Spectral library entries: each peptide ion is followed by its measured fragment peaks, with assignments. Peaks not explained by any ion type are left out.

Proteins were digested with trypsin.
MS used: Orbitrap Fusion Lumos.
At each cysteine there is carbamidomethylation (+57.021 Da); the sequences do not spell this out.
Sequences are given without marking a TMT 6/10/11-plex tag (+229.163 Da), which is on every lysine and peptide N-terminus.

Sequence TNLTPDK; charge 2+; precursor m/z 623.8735
```
588.355=100 "y3"
376.276=91 "y1"
230.170=89 "tag ion"
659.392=63 "b4"
558.345=48 "b3"
445.261=40 "b2"
689.403=36 "y4"
530.350=35 "a3"
871.471=30 "b6"
331.218=22 "b1"
303.223=17 "a1"
631.397=14 "a4"
916.529=12 "y6"
802.485=9 "y5"
417.266=7 "a2"
491.302=6 "y2"
641.381=6 "b4-H2O"
899.502=3 "y6-NH3"
570.345=3 "y3-H2O"
474.276=3 "y2-NH3"
427.249=3 "b2-H2O"
671.390=2 "y4-H2O"
228.134=2 "int NL"
```
Match confidence: near certain, 99%

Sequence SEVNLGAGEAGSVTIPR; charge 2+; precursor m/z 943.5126
```
659.355=100 "b4"
446.245=100 "b2"
230.170=96 "tag ion"
272.171=54 "y2"
255.144=46 "y2-NH3"
418.249=41 "a2"
1114.585=39 "y12"
545.313=36 "b3"
175.118=33 "y1"
986.527=27 "y10"
829.459=26 "b6"
317.202=24 "b1"
517.317=24 "a3"
800.460=23 "y8"
957.517=23 "b8"
900.500=23 "b7"
772.440=21 "b5"
729.426=19 "y7"
289.207=18 "a1"
1484.755=17 "b14-NH3"
1341.712=17 "y14"
1283.641=16 "b12-H2O"
1057.558=14 "y11"
672.401=12 "y6"
```
Match confidence: near certain, 99%

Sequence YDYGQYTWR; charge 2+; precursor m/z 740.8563
```
230.170=100 "tag ion"
973.451=81 "y7"
856.403=75 "b5"
508.259=60 "b2"
175.118=44 "y1"
136.075=37 "imm Y"
159.091=32 "imm W"
1019.465=30 "b6"
671.323=26 "b3"
344.171=24 "y2-NH3"
828.407=22 "a5"
1088.478=22 "y8"
393.232=18 "b1"
728.344=18 "b4"
361.198=17 "y2"
1120.516=16 "b7"
810.387=16 "y6"
991.469=14 "a6"
158.092=14 "y1-NH3"
365.238=13 "a1"
1102.502=12 "b7-H2O"
288.134=11 "int TW"
260.139=8 "int TW-CO"
349.148=8 "int YGQ"
643.329=8 "a3"
336.120=6 "int DYG"
279.096=6 "int DY"
186.087=5 "int GQ"
112.087=5 "imm R-NH3"
```
Match confidence: near certain, 99%

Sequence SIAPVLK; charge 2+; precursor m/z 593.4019
```
685.481=100 "y4"
430.286=81 "b2"
230.170=64 "tag ion"
501.323=61 "b3"
376.276=54 "y1"
756.518=54 "y5"
489.360=32 "y2"
697.445=17 "b5"
570.381=13 "a4"
810.529=10 "b6"
669.450=7 "a5"
588.428=6 "y3"
402.291=6 "a2"
598.376=4 "b4"
197.128=4 "int PV"
169.133=3 "int PV-CO"
310.213=3 "int PVL"
782.534=3 "a6"
268.166=3 "int APV"
169.097=2 "int AP"
```
Match confidence: very likely, 90%